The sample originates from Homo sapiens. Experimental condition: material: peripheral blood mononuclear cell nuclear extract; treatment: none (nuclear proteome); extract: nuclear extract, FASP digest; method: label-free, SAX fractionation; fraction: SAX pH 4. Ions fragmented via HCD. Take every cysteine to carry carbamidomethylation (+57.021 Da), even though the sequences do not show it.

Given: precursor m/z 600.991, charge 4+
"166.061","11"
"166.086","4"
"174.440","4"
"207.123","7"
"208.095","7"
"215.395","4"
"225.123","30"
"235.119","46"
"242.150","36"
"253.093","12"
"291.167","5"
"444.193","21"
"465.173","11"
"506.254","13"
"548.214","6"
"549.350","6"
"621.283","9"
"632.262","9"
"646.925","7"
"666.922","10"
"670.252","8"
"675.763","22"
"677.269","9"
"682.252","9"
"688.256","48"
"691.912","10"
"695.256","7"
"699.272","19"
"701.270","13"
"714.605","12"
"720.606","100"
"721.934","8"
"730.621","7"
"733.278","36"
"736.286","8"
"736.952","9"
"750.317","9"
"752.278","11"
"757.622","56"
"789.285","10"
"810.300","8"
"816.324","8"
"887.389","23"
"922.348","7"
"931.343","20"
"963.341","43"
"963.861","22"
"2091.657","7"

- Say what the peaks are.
  - 291.167: y3 +GSK
- 506.254: y5 +TN
- 621.283: y6 +D
- 750.317: y7 +E
- 887.389: y8 +H
- 444.193: y8++
- 632.262: y11++ +M[Oxidation]ND
- 675.763: y12++ +S
- 733.278: y13++ +D
- 963.341: y17++
- 688.256: y18+++ +H
- 720.606: y19+++ +P
- 242.150: b2 +IQ
- 752.278: b20+++
- 789.285: y14-NH3++
- 225.123: b2-NH3
- 207.123: PH-CO internal
- 235.119: PH internal
- 253.093: HD internal
- 465.173: PHDD internal

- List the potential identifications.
  IQPHDDTEDSM[Oxidation]NDHEDTNGSK, 99%

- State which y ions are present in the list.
  y3, y5, y6, y7, y8, y11, y12, y13, y17, y18 and y19.

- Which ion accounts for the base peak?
  Peak m/z 720.606 -> y19+++: the last 19 residues (PHDDTEDSMNDHEDTNGSK), charge 3+.